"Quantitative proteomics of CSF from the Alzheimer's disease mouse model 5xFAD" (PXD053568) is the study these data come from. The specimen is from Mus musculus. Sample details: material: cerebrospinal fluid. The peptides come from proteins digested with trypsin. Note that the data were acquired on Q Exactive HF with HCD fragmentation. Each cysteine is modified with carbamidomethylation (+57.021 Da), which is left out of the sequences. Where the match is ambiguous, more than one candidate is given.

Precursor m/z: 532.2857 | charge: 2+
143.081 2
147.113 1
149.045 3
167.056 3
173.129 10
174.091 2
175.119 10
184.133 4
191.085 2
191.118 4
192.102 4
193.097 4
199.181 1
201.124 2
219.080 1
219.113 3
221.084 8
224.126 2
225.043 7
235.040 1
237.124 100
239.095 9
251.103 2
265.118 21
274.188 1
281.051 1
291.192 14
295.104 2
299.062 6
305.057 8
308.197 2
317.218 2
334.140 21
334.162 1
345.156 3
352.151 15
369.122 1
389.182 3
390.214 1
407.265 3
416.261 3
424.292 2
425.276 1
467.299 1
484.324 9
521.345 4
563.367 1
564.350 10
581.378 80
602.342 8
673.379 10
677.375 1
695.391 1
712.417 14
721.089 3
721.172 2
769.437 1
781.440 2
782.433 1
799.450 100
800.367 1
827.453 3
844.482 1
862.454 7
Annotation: 175.119 = y1 +R, 274.188 = y2 +V, 484.324 = y4 +PI, 581.378 = y5 +P, 291.192 = y5^2, 712.417 = y6 +M, 799.450 = y7 +S, 265.118 = b2 +TY, 352.151 = b3 +S, 467.299 = y4-NH3, 564.350 = y5-NH3, 695.391 = y6-NH3, 781.440 = y7-H2O, 334.140 = b3-H2O, 237.124 = a2, 191.085 = int SM-CO, 219.080 = int SM, 251.103 = int YS, 308.197 = int PPI, 407.265 = int PPIV
Best match: TYSMPPIVR (almost certain, 99%)
Theoretical neutral mass: 1062.5532 Da; Error: +3.4 ppm; Bond coverage: 6 of 8; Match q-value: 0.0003; Protein match: Alpha-1-antitrypsin 1-4 (Serpina1d, Q00897); Position in protein: 376-384; Neutral mass: 1062.557 Da; Peptide ends: one end was not made by the enzyme